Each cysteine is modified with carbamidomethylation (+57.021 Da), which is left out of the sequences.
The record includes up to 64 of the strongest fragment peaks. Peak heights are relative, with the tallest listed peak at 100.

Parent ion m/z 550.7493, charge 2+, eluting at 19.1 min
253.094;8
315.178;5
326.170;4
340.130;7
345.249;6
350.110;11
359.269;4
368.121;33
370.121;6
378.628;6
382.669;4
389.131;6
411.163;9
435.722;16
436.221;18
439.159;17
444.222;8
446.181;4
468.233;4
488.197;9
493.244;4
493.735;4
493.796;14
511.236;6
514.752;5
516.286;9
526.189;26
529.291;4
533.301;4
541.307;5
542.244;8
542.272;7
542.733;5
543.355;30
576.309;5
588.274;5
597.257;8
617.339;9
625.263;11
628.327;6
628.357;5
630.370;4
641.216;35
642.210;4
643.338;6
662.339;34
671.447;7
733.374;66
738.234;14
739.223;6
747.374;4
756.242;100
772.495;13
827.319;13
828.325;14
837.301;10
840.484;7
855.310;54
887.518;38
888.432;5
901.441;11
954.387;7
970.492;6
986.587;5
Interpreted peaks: 345.249 y(3), 662.339 y(6), 733.374 y(7), 435.722 y(8)++, 368.121 b(3), 439.159 b(4), 526.189 b(5), 641.216 b(6), 756.242 b(7), 378.628 b(7)++, 855.310 b(8), 954.387 b(9), 350.110 b(3)-H2O, 738.234 b(7)-H2O, 837.301 b(8)-H2O, 340.130 a(3), 411.163 a(4), 827.319 a(8), 253.094 internal DH, 389.131 internal ASDD, 828.325 a(8) iso1
Call: DDHASDDVVK
Confidence in the match: 0.99
Mods: none
Neutral mass: 1099.484 Da
Specificity: one end was not made by the enzyme
Order not fixed by the main ion series: none

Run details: Organism(s): Adineta vaga. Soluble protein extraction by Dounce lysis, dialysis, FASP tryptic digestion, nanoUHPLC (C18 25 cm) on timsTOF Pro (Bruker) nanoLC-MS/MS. Sample details: material: whole animal soluble protein extract. The peptides result from digestion with trypsin. Data acquired on timsTOF Pro.